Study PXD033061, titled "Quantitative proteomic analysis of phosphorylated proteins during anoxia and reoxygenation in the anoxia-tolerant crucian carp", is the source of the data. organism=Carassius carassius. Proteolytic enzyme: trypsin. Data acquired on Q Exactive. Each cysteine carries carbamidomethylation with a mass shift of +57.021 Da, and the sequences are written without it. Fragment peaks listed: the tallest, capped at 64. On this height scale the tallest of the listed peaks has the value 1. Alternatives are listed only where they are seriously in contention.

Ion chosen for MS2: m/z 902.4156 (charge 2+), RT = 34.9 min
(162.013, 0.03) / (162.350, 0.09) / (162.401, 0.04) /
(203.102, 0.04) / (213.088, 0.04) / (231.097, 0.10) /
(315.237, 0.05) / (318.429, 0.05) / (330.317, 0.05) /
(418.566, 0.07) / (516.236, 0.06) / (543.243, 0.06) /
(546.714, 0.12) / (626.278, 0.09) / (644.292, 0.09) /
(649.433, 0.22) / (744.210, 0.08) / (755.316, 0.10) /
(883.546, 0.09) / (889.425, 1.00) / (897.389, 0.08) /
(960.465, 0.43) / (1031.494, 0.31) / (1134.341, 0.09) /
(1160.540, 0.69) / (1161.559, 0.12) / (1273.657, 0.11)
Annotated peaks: 889.425 y9; 960.465 y10 +A; 1031.494 y11 +A; 1160.540 y12 +E; 231.097 b2 +TE; 644.292 b7; 213.088 b2-H2O; 626.278 b7-H2O; 755.316 b8-H2O; 897.389 b10-H2O; 203.102 a2
Putative IDs:
1. TEAGDGIEAAPATEGDATK - 0.90
Modifications: none
Precursor mass error: -0.2 ppm
Explained intensity: 69%
Neutral mass: 1802.817 Da
Order taken from the database: T1-E2, A3-I7, P11-K19